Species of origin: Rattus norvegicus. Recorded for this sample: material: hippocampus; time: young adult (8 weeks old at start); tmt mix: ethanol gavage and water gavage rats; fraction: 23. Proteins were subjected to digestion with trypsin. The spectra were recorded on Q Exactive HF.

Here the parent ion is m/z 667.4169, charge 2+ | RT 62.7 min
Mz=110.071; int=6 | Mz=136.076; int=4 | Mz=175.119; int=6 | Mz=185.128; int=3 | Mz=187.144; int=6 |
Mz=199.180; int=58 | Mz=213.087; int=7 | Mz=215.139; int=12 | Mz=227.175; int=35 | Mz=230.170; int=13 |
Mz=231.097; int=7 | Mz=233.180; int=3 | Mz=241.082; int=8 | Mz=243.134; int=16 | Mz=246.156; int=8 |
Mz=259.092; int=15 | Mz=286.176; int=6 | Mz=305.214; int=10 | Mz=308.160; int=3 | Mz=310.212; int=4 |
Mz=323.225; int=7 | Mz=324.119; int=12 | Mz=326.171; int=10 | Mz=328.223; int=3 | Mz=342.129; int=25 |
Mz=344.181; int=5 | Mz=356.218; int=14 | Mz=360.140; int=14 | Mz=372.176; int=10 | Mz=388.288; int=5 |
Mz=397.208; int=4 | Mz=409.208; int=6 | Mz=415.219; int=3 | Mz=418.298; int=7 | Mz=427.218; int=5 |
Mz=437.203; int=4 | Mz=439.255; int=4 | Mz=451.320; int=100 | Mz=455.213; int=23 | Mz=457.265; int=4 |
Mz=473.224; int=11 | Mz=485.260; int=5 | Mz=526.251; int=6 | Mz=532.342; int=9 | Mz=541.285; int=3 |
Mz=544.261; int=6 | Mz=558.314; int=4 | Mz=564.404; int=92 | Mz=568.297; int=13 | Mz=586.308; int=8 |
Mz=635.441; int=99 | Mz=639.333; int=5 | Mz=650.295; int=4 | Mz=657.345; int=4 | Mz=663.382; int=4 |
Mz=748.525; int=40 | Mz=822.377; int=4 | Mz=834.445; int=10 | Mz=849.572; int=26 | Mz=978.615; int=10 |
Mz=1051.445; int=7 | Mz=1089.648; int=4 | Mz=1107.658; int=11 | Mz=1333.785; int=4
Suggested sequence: IIEETLALK(tmtpro) (confidence 0.99)
Formula: C55[13C]7H109N11[15N]2O18
Precursor error: +0.3 ppm
Matched intensity: 79%
Backbone bonds with an ion: 7 of 8
Measured neutral mass: 1332.819 Da
Residues whose order the peaks leave open: none
Ions assigned: int(LA) 185.128, int(TL-CO) 187.144, a2 199.180, int(ET-H2O) 213.087, int(TL) 215.139, b2 227.175, int(ET) 231.097, int(EE-H2O) 241.082, int(IE) 243.134, int(EE) 259.092, int(TLA) 286.176, intact tag 305.214, int(ETL-H2O) 326.171, a3 328.223, int(EET-H2O) 342.129, int(ETL) 344.181, b3 356.218, int(EET) 360.140, int(IEE) 372.176, int(ETLA) 415.219, y1 451.320, a4 457.265, int(IEET) 473.224, b4 485.260, a5 558.314, y2 564.404, b5-H2O 568.297, b5 586.308, y3 635.441, y4 748.525, y5 849.572, y6 978.615, y7-H2O 1089.648, y7 1107.658